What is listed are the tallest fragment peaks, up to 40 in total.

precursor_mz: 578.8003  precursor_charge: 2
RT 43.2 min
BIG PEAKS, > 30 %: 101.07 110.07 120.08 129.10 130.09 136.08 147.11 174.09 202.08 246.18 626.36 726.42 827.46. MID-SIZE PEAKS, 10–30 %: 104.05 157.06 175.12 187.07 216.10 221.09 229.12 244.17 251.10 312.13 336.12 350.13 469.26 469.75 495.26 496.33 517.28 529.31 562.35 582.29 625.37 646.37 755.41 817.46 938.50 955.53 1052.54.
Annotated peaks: 147.11 = y1 +K, 246.18 = y2 +V, 496.33 = y4 +HI, 625.37 = y5 +E, 726.42 = y6 +T, 827.46 = y7 +T, 955.53 = y8 +Q, 202.08 = b2 +NS, 129.10 = y1-H2O, 130.09 = y1-NH3, 938.50 = y8-NH3, 469.26 = y8-H2O++, 469.75 = y8-NH3++, 312.13 = b3-H2O, 174.09 = a2, 216.10 = int SQ, 101.07 = Q immonium, 110.07 = H immonium
Best match: NSQTTEHIVK (prob. 0.99)
Elemental formula: C48H81N15O18
Theoretical neutral mass: 1155.5884 Da
Mass error: -2.0 ppm
Explained intensity: 56%
Bond coverage: 7 of 9
Source protein: Isoleucine--tRNA ligase, mitochondrial (IARS2, Q9NSE4)
Position in protein: 546-555
Neutral mass: 1155.586 Da
Residues whose order the peaks leave open: N1-S2, H7-I8

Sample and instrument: In terms of species, the sample is from Homo sapiens. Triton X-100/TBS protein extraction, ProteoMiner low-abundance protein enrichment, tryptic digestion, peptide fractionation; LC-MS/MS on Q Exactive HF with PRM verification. Experimental condition: material: kidney tissue; method: LC-MS/MS, Q Exactive HF. Fragmentation was done with HCD.